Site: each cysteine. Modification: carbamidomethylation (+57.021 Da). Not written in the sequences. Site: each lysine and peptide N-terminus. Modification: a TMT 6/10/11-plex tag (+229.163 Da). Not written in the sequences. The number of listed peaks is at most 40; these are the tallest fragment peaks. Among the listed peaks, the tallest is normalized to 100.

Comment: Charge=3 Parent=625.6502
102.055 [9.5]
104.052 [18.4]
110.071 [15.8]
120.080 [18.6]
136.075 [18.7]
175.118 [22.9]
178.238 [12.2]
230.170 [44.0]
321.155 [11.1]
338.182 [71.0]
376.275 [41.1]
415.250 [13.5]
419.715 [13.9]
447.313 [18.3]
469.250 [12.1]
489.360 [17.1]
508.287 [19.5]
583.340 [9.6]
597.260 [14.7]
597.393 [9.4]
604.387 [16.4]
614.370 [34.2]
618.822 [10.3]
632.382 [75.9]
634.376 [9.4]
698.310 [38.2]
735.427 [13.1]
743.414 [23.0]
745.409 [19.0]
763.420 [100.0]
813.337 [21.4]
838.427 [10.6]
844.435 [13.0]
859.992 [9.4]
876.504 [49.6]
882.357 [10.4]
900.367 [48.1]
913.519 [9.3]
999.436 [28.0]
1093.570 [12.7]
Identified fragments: {"y1 +R": 175.12, "y2 +Y": 338.18, "y5 +SGD": 597.26, "y6 +T": 698.31, "y7 +D": 813.34, "y8 +S": 900.37, "y9 +V": 999.44, "b4": 632.38, "b5 +M": 763.42, "b6 +I": 876.50, "y2-NH3": 321.16, "y8-H2O": 882.36, "b4-H2O": 614.37, "b5-H2O": 745.41, "a4": 604.39, "a5": 735.43, "Imm-M": 104.05, "Imm-Y": 136.08, "tag ion": 230.17}
Best hit: TLSTMIVSDTSGDYR
Estimated probability: 99%
Modified residues: only the fixed ones
Chemical formula: C76[13C]4H132N19[15N]O29S
Monoisotopic mass: 1873.9294 Da
Mass error: -0.4 ppm
Cleavages seen: 9 of 14
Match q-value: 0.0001
Protein match: Annexin (PPP3CB, A0ABI7ZKJ9)
Organism: Felis catus

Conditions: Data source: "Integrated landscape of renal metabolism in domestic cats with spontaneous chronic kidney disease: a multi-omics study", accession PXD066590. The specimen is from Felis catus. Sample details: material: kidney cortex. Digestion enzyme: trypsin. Recorded on Orbitrap Fusion Lumos.